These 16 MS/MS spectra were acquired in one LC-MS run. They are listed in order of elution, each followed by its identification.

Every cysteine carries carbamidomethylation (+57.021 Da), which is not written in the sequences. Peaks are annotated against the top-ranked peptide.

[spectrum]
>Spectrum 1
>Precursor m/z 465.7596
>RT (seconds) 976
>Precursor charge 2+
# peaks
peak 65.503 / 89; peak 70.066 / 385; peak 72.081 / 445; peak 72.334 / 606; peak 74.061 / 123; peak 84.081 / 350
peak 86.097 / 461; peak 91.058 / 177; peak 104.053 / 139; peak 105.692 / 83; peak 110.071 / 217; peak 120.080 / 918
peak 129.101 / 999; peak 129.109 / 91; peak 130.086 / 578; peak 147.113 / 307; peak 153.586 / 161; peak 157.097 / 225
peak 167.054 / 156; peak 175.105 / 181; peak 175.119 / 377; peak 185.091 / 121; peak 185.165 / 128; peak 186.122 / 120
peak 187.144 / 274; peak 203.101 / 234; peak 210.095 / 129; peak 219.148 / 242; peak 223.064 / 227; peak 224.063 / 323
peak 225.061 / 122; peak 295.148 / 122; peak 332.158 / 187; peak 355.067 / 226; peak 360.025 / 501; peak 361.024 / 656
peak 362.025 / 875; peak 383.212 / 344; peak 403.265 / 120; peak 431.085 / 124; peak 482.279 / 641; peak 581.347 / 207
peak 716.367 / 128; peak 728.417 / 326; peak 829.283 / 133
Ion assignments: {"72.08": "imm. V", "74.06": "a1", "110.07": "imm. H", "120.08": "imm. F", "175.11": "a2", "175.12": "y1", "185.09": "b2-H2O", "203.10": "b2", "295.15": "y2-NH3", "332.16": "b3-H2O", "383.21": "y3", "482.28": "y4", "581.35": "y5", "728.42": "y6"}
Peptide call: TTFVVAHR
Confidence: 99%

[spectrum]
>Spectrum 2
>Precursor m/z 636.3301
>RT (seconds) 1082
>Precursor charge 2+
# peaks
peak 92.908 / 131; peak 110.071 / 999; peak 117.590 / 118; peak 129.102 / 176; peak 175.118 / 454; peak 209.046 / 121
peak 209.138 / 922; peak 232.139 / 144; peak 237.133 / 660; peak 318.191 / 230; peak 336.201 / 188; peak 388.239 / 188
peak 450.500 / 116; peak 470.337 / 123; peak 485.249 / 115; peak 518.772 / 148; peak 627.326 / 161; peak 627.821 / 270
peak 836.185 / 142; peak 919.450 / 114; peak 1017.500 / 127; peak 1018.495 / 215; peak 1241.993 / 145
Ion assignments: {"110.07": "imm. H", "175.12": "y1", "209.14": "a2", "237.13": "b2", "318.19": "b3-H2O", "336.20": "b3", "388.24": "y3", "485.25": "y4-H2O", "627.33": "precursor-H2O++", "627.82": "precursor-NH3++", "919.45": "y8-NH3", "1018.50": "y9-NH3"}
Peptide call: HVVQSAFDGRR
Confidence: 90%

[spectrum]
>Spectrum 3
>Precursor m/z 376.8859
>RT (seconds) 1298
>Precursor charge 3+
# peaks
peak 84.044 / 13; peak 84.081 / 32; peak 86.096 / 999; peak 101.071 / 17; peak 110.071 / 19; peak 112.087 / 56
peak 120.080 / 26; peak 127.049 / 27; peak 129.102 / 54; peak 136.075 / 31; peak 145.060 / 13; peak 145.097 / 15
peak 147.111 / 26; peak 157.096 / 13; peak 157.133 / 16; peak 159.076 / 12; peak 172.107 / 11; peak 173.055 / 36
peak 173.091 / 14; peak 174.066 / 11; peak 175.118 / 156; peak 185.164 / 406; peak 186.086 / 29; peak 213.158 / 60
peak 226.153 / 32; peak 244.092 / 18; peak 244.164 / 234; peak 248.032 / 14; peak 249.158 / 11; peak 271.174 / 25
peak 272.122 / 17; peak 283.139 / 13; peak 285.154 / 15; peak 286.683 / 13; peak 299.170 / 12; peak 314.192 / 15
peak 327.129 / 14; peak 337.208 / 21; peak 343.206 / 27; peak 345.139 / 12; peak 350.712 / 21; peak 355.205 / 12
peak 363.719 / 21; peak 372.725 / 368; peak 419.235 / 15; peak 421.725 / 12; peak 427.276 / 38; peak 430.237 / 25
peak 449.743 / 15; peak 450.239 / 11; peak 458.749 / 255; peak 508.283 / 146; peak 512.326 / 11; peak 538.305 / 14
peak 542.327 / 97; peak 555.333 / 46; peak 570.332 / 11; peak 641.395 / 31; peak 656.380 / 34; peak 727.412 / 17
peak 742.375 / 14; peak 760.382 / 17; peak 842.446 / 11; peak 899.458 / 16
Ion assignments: {"84.04": "imm. Q-NH3", "86.10": "imm. L/I", "101.07": "imm. Q", "112.09": "imm. R-NH3", "129.10": "internal VG-CO", "145.06": "internal GD-CO", "145.10": "internal AT-CO", "157.10": "internal VG", "173.06": "internal GD", "173.09": "internal AT", "175.12": "y1", "185.16": "a2", "213.16": "b2", "244.09": "internal GDA", "272.12": "internal VGD", "286.68": "y4++", "314.19": "y2-NH3", "337.21": "y5++", "345.14": "internal GDAT", "363.72": "y6-H2O++", "372.73": "y6++", "421.73": "y7-NH3++", "427.28": "y3-NH3", "430.24": "y7++", "449.74": "y8-H2O++", "450.24": "y8-NH3++", "458.75": "y8++", "508.28": "y9++", "555.33": "y4-NH3", "656.38": "y5-NH3", "727.41": "y6-NH3", "842.45": "y7-NH3", "899.46": "y8-NH3"}
Peptide call: IVGDATQLRR
Confidence: 99%

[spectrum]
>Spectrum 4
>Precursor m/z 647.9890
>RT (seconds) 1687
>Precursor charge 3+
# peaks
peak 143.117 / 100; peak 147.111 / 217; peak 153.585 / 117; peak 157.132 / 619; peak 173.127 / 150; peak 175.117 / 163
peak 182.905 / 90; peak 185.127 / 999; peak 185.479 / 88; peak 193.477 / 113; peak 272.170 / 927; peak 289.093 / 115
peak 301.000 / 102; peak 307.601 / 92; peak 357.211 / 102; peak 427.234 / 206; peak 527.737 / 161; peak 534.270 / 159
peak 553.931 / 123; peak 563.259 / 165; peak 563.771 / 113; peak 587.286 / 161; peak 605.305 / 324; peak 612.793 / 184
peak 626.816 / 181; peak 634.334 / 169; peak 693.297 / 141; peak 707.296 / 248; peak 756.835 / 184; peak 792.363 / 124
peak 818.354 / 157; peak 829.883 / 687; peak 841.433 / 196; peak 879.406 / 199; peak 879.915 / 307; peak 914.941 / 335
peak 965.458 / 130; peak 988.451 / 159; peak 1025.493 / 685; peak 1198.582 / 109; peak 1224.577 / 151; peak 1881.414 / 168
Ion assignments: {"147.11": "y1", "157.13": "a2", "185.13": "b2", "357.21": "y3-NH3", "534.27": "y4", "605.31": "y5", "829.88": "y14++", "841.43": "y7", "914.94": "y16++"}
Peptide call: IAVSCTRPTDHVACQVK
Confidence: 90%

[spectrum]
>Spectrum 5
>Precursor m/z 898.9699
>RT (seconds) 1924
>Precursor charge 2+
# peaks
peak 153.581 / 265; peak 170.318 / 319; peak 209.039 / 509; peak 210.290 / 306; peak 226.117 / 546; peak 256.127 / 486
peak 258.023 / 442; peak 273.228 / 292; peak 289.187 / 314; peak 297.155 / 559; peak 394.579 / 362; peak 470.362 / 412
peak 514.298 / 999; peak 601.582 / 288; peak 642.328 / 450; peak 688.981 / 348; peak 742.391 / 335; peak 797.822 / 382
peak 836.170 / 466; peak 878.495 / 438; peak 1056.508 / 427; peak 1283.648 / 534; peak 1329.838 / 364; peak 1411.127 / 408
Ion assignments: {"256.13": "b3", "289.19": "y3", "297.16": "internal PQA", "514.30": "y5", "642.33": "b12++", "1283.65": "b12"}
Peptide call: TPGVGEHQLHINPQAAK
Confidence: 90%

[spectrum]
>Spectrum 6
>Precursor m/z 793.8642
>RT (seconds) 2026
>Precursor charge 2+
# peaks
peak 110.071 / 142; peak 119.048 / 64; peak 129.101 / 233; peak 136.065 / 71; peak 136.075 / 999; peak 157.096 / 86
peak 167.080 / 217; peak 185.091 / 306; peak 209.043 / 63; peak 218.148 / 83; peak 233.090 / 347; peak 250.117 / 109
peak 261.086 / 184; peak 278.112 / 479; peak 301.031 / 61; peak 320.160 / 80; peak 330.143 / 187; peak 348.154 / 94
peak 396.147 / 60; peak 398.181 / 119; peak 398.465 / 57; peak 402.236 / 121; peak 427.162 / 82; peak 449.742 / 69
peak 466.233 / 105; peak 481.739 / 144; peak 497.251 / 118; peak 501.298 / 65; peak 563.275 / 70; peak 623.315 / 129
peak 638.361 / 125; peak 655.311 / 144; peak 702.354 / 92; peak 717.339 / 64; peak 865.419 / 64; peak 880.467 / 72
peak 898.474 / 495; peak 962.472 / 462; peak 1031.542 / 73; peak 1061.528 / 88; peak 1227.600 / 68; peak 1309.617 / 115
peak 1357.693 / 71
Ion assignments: {"110.07": "imm. H", "129.10": "y1-H2O", "136.08": "imm. Y", "157.10": "internal PS-CO", "167.08": "internal PS-H2O", "185.09": "internal PS", "218.15": "y2", "250.12": "a2", "261.09": "b2-NH3", "278.11": "b2", "348.15": "y3-NH3", "398.18": "internal PYH", "402.24": "y4-CH4SO", "449.74": "y8-CH4SO++", "466.23": "y4", "481.74": "y8++", "497.25": "internal PYHV", "501.30": "y5-CH4SO", "563.28": "y9++", "623.32": "y11-CH4SO++", "638.36": "y6-CH4SO", "655.31": "y11++", "702.35": "y6", "865.42": "y7", "898.47": "y8-CH4SO", "962.47": "y8", "1309.62": "y11"}
Peptide call: YNPSYPYHVTM[Oxidation]AK
Confidence: 99%

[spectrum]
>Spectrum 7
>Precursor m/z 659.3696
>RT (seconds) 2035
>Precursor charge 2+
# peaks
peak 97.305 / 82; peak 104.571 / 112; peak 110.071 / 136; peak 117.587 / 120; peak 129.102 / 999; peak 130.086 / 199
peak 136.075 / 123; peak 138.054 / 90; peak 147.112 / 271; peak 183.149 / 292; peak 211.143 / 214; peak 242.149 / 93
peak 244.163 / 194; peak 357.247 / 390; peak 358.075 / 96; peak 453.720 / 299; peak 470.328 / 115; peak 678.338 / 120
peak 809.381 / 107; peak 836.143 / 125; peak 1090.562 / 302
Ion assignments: {"129.10": "y1-H2O", "130.09": "y1-NH3", "136.08": "imm. Y", "147.11": "y1", "211.14": "b2-NH3", "357.25": "y3", "470.33": "y4", "1090.56": "y9"}
Peptide call: KVYEAEQIPIK
Confidence: 90%

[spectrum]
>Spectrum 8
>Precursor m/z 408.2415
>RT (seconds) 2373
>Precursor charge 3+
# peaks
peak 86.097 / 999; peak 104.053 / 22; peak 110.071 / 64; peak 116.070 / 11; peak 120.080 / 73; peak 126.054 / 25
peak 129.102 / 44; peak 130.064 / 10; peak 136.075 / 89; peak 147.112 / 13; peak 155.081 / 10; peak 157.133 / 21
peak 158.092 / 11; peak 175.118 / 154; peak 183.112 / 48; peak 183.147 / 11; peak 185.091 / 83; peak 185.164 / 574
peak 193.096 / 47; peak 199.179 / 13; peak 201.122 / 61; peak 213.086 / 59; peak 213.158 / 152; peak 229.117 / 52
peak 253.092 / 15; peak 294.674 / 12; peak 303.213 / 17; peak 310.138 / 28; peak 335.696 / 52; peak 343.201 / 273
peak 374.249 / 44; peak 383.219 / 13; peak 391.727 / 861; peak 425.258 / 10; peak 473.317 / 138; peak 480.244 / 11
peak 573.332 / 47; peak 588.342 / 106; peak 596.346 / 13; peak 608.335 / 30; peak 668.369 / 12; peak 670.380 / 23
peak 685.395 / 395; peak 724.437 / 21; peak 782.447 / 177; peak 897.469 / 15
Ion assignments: {"86.10": "imm. L/I", "158.09": "y1-NH3", "175.12": "y1", "185.09": "internal DP-CO", "185.16": "a2", "201.12": "internal LD-CO", "213.09": "internal DP", "213.16": "b2", "229.12": "internal LD", "294.67": "y5++", "303.21": "y2", "310.14": "internal DPP", "343.20": "y6++", "374.25": "y3", "391.73": "y7++", "473.32": "y4", "480.24": "internal PPDVA", "588.34": "y5", "608.34": "internal PPDVAK", "668.37": "y6-NH3", "685.40": "y6", "782.45": "y7", "897.47": "y8"}
Peptide call: IVLDPPDVAKR
Confidence: 99%

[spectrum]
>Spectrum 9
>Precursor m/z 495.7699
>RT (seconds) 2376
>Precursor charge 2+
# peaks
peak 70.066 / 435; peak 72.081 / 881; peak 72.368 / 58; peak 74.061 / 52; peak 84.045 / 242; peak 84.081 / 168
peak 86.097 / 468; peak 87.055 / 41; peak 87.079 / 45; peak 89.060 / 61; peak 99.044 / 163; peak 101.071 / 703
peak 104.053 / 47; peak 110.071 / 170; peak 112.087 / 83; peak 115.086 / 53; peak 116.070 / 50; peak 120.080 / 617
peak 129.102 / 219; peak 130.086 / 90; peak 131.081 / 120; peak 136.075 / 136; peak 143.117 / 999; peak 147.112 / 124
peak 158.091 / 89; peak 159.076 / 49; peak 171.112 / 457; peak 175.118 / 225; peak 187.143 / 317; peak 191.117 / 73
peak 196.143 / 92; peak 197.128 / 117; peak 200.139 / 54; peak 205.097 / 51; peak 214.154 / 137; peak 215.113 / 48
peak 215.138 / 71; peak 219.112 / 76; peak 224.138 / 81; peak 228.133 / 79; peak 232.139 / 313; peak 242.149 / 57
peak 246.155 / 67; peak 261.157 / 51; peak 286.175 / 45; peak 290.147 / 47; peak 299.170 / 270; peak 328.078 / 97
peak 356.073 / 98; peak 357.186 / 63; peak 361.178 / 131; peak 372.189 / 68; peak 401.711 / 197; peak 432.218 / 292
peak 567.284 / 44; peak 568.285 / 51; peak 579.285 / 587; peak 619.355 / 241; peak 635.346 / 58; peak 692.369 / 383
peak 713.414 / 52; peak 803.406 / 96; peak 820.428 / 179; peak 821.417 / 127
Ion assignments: {"72.08": "imm. V", "84.05": "imm. E-H2O", "86.10": "imm. L/I", "101.07": "imm. Q", "112.09": "imm. R-NH3", "120.08": "imm. F", "143.12": "a2", "158.09": "y1-NH3", "171.11": "b2", "175.12": "y1", "191.12": "internal FA-CO", "200.14": "internal VQ-CO", "214.15": "internal QL-CO", "215.11": "y2-NH3", "219.11": "internal FA", "228.13": "internal VQ", "232.14": "y2", "242.15": "internal QL", "261.16": "internal LF", "290.15": "y5++", "299.17": "b3", "361.18": "y3", "401.71": "y7-H2O++", "432.22": "y4", "579.29": "y5", "692.37": "y6", "803.41": "y7-NH3", "820.43": "y7"}
Peptide call: AVQLFAEGR
Confidence: 99%

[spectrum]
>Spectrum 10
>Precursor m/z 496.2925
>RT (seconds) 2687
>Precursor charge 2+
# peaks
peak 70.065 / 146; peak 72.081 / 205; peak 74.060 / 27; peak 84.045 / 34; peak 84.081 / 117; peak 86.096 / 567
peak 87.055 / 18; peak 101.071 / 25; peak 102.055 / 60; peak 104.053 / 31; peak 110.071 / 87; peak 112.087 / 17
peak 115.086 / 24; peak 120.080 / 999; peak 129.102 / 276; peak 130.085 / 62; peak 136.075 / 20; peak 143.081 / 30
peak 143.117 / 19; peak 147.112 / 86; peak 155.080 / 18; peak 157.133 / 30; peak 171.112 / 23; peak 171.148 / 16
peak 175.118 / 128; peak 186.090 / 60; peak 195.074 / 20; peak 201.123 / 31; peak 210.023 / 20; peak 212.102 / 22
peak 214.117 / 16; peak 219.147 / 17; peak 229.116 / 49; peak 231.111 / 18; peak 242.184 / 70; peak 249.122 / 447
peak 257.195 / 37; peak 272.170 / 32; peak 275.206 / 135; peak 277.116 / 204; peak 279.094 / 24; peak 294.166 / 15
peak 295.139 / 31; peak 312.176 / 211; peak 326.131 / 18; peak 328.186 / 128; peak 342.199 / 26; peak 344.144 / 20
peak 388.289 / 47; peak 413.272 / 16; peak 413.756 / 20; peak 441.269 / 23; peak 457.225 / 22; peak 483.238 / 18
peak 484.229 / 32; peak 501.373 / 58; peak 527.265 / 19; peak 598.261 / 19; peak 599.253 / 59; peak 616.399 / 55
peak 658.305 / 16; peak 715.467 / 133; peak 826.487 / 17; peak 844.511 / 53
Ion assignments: {"72.08": "imm. V", "84.05": "imm. E-H2O", "84.08": "imm. K-NH3", "86.10": "imm. L/I", "102.06": "imm. E", "120.08": "imm. F", "129.10": "y1-H2O", "130.09": "y1-NH3", "147.11": "y1", "201.12": "internal EV-CO", "229.12": "internal EV", "242.18": "internal LK", "249.12": "a2", "257.20": "y2-H2O", "275.21": "y2", "277.12": "b2", "326.13": "internal EVD-H2O", "328.19": "internal VDL", "342.20": "internal DLL", "344.14": "internal EVD", "388.29": "y3", "413.76": "y7-H2O++", "441.27": "internal VDLL", "457.23": "internal EVDL", "501.37": "y4", "616.40": "y5", "715.47": "y6", "844.51": "y7"}
Peptide call: FEVDLLKK
Confidence: 99%

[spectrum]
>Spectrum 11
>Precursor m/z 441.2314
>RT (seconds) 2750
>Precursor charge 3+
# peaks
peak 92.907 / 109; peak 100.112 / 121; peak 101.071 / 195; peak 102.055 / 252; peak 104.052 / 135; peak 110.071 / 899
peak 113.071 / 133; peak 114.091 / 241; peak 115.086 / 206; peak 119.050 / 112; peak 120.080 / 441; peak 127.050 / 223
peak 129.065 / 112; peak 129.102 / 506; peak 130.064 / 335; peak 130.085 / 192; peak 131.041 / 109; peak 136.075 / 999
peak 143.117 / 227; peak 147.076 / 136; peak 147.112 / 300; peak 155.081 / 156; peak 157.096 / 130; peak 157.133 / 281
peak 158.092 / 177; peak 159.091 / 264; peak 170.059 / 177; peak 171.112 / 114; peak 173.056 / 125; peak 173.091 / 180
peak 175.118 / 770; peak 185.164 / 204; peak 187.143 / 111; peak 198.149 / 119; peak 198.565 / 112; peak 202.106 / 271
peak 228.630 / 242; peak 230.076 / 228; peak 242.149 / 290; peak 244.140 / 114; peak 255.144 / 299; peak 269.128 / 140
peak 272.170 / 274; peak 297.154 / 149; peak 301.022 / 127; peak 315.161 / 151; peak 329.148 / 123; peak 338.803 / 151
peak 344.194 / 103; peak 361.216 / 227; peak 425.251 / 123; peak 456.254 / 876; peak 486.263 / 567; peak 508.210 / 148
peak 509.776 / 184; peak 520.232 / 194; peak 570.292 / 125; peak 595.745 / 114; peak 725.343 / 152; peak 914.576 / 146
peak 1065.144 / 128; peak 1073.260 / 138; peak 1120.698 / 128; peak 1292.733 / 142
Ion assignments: {"158.09": "y1-NH3", "173.06": "b2", "175.12": "y1", "228.63": "y4++", "230.08": "b3", "242.15": "internal GAI", "255.14": "y2-NH3", "272.17": "y2", "297.15": "internal PAGA", "425.25": "y8-H2O++", "456.25": "y4", "508.21": "b7-H2O", "570.29": "y5"}
Peptide call: GDGPAGAILNPSPR
Confidence: 90%

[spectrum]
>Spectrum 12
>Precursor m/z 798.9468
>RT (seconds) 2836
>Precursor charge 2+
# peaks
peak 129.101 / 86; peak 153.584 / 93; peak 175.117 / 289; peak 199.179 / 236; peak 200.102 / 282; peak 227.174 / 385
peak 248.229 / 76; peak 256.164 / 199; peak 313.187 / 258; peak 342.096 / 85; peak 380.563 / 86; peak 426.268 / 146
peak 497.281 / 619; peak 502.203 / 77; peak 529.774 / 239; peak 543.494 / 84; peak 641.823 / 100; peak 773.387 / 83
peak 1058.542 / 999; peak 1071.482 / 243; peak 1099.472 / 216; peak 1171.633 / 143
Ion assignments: {"175.12": "y1", "199.18": "a2", "200.10": "internal AQ", "227.17": "b2", "313.19": "internal LAQ", "426.27": "b4", "529.77": "y9++", "1058.54": "y9", "1171.63": "y10"}
Peptide call: ILAQLPESEKEALR
Confidence: 90%

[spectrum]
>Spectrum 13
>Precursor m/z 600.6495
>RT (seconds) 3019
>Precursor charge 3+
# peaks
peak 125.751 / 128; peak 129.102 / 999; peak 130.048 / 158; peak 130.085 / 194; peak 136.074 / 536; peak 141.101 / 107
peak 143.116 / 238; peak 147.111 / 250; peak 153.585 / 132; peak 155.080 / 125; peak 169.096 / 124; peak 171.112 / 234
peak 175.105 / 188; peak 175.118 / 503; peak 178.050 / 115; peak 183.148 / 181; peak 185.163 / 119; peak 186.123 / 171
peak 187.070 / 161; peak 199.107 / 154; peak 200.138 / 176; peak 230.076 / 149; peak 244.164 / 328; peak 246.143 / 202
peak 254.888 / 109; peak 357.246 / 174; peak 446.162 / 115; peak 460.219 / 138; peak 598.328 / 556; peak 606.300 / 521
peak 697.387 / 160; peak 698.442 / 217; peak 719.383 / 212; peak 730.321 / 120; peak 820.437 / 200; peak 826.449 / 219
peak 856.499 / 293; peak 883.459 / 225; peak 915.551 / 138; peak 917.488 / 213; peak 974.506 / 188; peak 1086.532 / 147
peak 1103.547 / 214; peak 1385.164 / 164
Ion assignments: {"175.12": "y1", "598.33": "b5", "606.30": "y5", "697.39": "b6", "719.38": "y6", "820.44": "y7", "826.45": "b7", "883.46": "b8", "917.49": "y8", "974.51": "y9", "1086.53": "y10-NH3", "1103.55": "y10"}
Peptide call: RIAQEVEGPTICSLAR
Confidence: 99%

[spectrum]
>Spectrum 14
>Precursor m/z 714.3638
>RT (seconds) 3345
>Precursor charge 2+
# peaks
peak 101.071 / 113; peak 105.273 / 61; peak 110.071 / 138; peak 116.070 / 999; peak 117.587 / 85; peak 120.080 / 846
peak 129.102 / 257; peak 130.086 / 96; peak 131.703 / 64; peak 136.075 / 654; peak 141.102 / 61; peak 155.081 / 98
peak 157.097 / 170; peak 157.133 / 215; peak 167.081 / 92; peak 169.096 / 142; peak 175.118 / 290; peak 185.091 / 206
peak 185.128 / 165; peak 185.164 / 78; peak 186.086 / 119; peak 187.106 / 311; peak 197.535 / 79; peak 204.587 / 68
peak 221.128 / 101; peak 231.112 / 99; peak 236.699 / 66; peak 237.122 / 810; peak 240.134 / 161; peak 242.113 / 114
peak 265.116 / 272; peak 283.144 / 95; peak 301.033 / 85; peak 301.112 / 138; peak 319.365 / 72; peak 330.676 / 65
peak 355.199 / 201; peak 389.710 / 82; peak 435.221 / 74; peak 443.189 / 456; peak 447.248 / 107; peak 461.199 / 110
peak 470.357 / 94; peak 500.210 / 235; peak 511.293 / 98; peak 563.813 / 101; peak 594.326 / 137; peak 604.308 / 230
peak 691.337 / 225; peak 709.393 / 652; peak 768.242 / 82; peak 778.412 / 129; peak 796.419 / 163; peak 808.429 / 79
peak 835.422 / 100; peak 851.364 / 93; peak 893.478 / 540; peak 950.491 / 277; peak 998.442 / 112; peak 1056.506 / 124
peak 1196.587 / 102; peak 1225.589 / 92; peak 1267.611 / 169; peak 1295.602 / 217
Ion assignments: {"101.07": "a1", "116.07": "y1", "120.08": "imm. F", "169.10": "y2-H2O", "187.11": "y2", "240.13": "y3-H2O", "242.11": "internal GPS", "355.20": "y4", "389.71": "y8-H2O++", "447.25": "y9++", "461.20": "b4-NH3", "511.29": "y5", "594.33": "y6-H2O", "709.39": "y7", "778.41": "y8-H2O", "796.42": "y8", "893.48": "y9", "950.49": "y10", "1056.51": "b10-NH3", "1295.60": "b13-NH3"}
Peptide call: QTFTGPSPTRPAAP
Confidence: 99%

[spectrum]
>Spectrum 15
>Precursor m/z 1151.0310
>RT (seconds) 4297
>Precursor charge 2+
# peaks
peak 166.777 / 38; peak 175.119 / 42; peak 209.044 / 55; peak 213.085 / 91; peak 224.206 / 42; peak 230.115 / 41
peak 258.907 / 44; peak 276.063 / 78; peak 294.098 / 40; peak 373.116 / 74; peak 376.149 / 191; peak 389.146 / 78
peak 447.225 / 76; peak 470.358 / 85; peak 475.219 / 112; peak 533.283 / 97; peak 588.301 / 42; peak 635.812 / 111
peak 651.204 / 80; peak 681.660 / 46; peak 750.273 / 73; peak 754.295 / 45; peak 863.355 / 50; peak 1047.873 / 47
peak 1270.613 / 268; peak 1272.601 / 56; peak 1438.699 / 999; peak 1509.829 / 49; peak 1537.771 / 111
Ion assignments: {"175.12": "y1", "213.09": "internal PD", "276.06": "internal DC", "373.12": "internal DCP", "376.15": "internal PDY", "389.15": "b3", "475.22": "internal PDYV", "533.28": "y4", "635.81": "y11++", "863.36": "b7", "1270.61": "y11", "1438.70": "y13", "1537.77": "y14"}
Peptide call: IDCPDYVPAPPSQAQEAWTR
Confidence: 90%

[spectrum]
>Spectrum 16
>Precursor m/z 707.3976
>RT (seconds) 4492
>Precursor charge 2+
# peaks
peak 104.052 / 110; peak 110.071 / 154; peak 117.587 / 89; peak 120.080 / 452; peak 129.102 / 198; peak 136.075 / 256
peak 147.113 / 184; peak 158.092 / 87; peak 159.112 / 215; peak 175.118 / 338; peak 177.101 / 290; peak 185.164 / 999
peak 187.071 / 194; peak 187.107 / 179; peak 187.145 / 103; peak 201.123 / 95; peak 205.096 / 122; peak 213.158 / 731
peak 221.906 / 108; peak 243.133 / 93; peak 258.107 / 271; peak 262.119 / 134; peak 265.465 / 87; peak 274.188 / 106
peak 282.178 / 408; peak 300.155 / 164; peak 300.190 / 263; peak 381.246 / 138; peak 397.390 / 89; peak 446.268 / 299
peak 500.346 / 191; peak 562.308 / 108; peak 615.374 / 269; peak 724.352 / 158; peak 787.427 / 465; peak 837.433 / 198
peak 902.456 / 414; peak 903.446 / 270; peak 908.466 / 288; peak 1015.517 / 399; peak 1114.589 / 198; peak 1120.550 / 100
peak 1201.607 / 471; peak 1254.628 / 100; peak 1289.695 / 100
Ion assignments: {"158.09": "y1-NH3", "159.11": "internal SV-CO", "175.12": "y1", "185.16": "a2", "187.11": "internal SV", "201.12": "internal IS", "213.16": "b2", "274.19": "y2", "282.18": "b3-H2O", "300.19": "b3", "381.25": "b4-H2O", "500.35": "y4", "615.37": "y5", "787.43": "y7", "902.46": "y8", "1015.52": "y9", "1114.59": "y10"}
Peptide call: VISVIDGDDLIVR
Confidence: 99%

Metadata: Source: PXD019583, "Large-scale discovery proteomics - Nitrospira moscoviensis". The sample material stems from Nitrospira moscoviensis. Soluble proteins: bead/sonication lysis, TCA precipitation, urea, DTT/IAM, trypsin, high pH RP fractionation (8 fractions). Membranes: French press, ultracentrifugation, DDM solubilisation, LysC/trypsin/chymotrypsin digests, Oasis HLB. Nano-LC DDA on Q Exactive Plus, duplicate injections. The sample: run type: fraction series; strain: M-1; genome: NZ_CP011801.1; material: cells; medium: NOB mineral salts medium with nitrite; setting: membrane bioreactor, steady state; extract: soluble protein fraction, high pH reversed-phase fractionated; fraction: high pH fraction 4. Cleavage enzyme: trypsin.